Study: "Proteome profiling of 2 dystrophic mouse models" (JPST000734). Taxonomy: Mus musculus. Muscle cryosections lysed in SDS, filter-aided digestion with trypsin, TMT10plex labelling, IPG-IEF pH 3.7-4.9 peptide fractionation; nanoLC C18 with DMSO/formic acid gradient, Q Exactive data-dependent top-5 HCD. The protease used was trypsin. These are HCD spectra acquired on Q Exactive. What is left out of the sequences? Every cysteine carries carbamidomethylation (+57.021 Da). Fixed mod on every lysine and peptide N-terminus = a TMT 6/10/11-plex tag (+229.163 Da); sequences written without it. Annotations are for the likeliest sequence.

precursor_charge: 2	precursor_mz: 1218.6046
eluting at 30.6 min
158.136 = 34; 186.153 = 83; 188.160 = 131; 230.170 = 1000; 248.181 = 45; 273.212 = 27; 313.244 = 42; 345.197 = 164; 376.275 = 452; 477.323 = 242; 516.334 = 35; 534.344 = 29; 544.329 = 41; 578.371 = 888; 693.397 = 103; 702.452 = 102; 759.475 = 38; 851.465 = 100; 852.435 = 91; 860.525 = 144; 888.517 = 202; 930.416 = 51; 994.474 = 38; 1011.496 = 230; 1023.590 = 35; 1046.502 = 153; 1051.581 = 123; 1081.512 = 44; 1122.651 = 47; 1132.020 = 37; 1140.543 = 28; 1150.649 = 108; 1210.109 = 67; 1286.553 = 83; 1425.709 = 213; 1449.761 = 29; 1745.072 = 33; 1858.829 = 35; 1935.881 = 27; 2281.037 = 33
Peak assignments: 230.170 whole tag, 345.197 b1, 376.275 y1, 477.323 y2, 544.329 internal KGE, 578.371 y3, 693.397 y4, 702.452 b2, 759.475 b3, 851.465 y6, 860.525 a4, 888.517 b4, 994.474 y7-NH3, 1011.496 y7, 1023.590 a5, 1046.502 y14^2, 1051.581 b5, 1122.651 a6, 1150.649 b6, 1286.553 y9, 1425.709 b8, 1858.829 b12
First choice: DKGEYVCDCGTDTTK 99%
Theoretical neutral mass: 2435.1917 Da | Explained intensity: 84% | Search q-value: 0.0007 | Order taken from the database: C7-D8, G10-T11